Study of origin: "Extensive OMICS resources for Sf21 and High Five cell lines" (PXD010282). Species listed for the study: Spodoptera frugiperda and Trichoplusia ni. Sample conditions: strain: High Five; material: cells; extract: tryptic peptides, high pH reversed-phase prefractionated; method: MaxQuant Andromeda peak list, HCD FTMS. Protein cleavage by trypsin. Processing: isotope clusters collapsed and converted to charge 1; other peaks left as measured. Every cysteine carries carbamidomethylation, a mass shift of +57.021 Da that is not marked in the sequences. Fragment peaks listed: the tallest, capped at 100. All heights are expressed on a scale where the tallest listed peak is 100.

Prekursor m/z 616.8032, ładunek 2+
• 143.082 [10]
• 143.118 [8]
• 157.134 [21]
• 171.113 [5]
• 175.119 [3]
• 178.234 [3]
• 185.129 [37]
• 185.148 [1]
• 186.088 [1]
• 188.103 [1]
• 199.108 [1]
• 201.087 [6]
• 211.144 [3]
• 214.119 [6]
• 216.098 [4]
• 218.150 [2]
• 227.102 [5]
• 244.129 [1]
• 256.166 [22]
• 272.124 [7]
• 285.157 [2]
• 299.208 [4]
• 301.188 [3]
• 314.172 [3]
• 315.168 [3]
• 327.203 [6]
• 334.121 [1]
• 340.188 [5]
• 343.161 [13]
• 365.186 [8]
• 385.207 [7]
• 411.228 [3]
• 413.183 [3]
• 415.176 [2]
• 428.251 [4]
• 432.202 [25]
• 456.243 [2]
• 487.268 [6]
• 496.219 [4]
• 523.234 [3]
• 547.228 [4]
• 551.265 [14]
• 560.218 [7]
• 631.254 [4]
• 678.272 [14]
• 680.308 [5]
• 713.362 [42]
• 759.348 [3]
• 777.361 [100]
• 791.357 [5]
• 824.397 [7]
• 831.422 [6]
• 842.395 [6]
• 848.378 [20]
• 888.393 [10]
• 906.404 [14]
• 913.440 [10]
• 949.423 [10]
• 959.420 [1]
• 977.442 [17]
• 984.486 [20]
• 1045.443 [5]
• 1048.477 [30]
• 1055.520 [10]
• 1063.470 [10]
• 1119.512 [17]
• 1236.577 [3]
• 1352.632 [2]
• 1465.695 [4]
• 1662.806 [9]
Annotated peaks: 218.150 y2 +AK; 365.186 y3 +M[+15.9949]; 551.265 y4 +W; 680.308 y5 +E; 777.361 y6 +P; 906.404 y7 +E; 977.442 y8 +A; 1048.477 y9 +A; 1119.512 y10 +A; 185.129 b2 +IA; 256.166 b3 +A; 327.203 b4 +A; 456.243 b5 +E; 301.188 y3-CH4SO; 487.268 y4-CH4SO; 713.362 y6-CH4SO; 759.348 y6-H2O; 888.393 y7-H2O; 913.440 y8-CH4SO; 984.486 y9-CH4SO; 1055.520 y10-CH4SO; 157.134 a2; 299.208 a4; 428.251 a5; 143.082 internal-AA; 199.108 internal-EP-CO; 201.087 internal-AE; 214.119 internal-AAA; 227.102 internal-EP; 272.124 internal-AAE; 334.121 internal-WM[+15.9949]; 343.161 internal-AAAE; 413.183 internal-PEW; 560.218 internal-PEWM[+15.9949]; 631.254 internal-PEWM[+15.9949]A
Candidate: IAAAEPEWM[+15.9949]AK (99%)
Modifications: oxidation on M9 | Explained intensity: 71% | Cleavages seen: 9 of 10 | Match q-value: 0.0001 | Measured neutral mass: 1231.592 Da | Stretches of unproven order: A10-K11